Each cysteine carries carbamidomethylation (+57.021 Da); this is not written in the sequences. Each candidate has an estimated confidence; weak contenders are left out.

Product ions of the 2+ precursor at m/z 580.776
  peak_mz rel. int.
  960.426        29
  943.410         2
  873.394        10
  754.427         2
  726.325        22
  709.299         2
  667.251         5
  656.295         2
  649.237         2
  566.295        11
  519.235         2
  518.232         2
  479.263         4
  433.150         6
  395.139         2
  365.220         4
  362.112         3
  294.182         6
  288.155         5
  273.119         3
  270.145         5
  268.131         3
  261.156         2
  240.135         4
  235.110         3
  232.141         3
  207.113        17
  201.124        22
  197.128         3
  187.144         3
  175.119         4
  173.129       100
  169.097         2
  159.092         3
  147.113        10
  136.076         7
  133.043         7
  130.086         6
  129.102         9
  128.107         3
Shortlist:
- SLSFCSNAFK | secure
PTMs: only the fixed ones; Molecular formula: C51H77N13O16S; Calculated monoisotopic mass: 1159.5332 Da; Intensity explained: 84%; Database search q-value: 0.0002; Observed mass: 1159.537 Da
Explained peaks:
173.129 → a2
960.426 → y8
201.124 → b2
726.325 → y6
207.113 → int SF-CO
566.295 → y5
147.113 → y1
873.394 → y7
129.102 → y1-H2O
133.043 → immonium C(cam)
294.182 → y2
433.150 → int CSNA
130.086 → y1-NH3
288.155 → b3
270.145 → b3-H2O
365.220 → y3
479.263 → y4
235.110 → int SF
362.112 → int CSN
273.119 → int SNA
709.299 → y6-NH3
395.139 → int SFC

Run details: The sample was obtained from Bombyx mori. Sample conditions: material: whole animal; time: egg, freshly laid (white); stage: egg. Proteolysis: trypsin. The instrument was Orbitrap Exploris 480, and the fragmentation method was HCD.